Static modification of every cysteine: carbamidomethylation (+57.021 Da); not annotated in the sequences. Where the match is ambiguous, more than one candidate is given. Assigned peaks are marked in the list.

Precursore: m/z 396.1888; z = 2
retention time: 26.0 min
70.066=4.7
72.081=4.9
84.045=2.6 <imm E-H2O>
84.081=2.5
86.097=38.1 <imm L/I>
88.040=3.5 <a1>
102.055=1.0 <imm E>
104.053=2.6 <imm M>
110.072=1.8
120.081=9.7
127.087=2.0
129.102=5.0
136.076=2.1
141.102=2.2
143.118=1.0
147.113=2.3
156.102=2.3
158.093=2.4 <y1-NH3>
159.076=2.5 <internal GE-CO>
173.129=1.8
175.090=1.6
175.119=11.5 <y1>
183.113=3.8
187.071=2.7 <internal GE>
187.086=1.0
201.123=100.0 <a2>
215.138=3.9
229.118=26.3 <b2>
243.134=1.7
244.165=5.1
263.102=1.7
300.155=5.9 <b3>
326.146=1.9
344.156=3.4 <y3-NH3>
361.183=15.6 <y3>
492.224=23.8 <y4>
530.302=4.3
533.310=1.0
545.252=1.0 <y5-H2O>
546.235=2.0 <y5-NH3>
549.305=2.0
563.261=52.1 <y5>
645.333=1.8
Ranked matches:
1. DLAMGER, probability 0.90
Chemical formula: C31H54N10O12S
Calculated mass: 790.3643 Da
Precursor error: -1.6 ppm
Share of listed intensity explained: 80%
Backbone bonds with an ion: 4 of 6
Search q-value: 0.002
From protein: Probable cytosol aminopeptidase (pepA, A0ABX6EDY8)
Location: 38-44
Measured neutral mass: 790.363 Da
Residues whose order the peaks leave open: D1-L2, G5-E6

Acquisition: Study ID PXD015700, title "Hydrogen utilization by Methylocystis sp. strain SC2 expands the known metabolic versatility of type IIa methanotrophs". The analysed material came from Methylocystis hydrogenophila. Recorded for this sample: strain: SC2; material: cells. The digestion used trypsin. The instrument in this experiment was Q Exactive.